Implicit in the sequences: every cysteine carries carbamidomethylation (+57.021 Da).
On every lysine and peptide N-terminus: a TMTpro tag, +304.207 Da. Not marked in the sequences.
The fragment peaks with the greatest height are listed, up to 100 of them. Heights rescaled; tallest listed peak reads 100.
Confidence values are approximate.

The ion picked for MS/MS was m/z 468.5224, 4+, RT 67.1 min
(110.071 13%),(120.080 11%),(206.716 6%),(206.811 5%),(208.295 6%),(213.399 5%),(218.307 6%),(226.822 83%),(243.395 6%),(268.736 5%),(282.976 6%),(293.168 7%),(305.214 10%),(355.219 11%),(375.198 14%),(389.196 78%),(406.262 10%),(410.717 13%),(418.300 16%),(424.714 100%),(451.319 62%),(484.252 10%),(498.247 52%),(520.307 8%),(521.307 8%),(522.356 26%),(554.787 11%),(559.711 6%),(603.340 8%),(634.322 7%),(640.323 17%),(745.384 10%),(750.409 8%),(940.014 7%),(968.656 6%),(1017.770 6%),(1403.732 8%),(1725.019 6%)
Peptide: GYDHAFLLQAK
Conf.: secure
Modified residues: only the fixed ones
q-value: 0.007
Stretches of unproven order: G1-D3, L8-Q9
Ions assigned:
451.319 → y1
522.356 → y2
640.323 → b3
389.196 → b4²⁺
424.714 → b5²⁺
498.247 → b6²⁺
554.787 → b7²⁺
1403.732 → b10-NH3
110.071 → imm(H)
120.080 → imm(F)
305.214 → tag ion

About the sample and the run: Protease: trypsin. What were the spectra measured on? Orbitrap Fusion Lumos.